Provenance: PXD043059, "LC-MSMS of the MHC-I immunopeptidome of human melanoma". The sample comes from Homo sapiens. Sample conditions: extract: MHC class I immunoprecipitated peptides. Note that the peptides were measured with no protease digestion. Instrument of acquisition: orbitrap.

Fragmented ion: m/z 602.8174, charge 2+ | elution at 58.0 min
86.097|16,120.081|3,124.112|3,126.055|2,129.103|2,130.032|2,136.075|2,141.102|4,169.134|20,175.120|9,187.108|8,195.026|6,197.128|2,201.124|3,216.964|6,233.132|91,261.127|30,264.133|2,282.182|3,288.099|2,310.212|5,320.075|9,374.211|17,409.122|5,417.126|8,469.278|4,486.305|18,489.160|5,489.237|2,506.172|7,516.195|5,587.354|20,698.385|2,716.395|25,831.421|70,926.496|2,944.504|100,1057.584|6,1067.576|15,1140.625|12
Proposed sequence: M[Oxidation]IIDETPLTR
Posterior probability: 99%
Modified residues: oxidation on M1
Molecular formula: C51H89N13O18S
Backbone bonds with an ion: 7 of 9
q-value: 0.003
Taxon: Homo sapiens
Neutral mass: 1203.620 Da
Residues whose order the peaks leave open: P7-T9
Peak assignments: 86.10 is L/I immonium, 175.12 is y1, 197.13 is b2-CH4SO, 233.13 is a2, 261.13 is b2, 310.21 is b3-CH4SO, 374.21 is b3, 469.28 is y4-NH3, 486.31 is y4, 489.24 is b4, 587.35 is y5, 698.39 is y6-H2O, 716.40 is y6, 831.42 is y7, 926.50 is y8-H2O, 944.50 is y8, 1057.58 is y9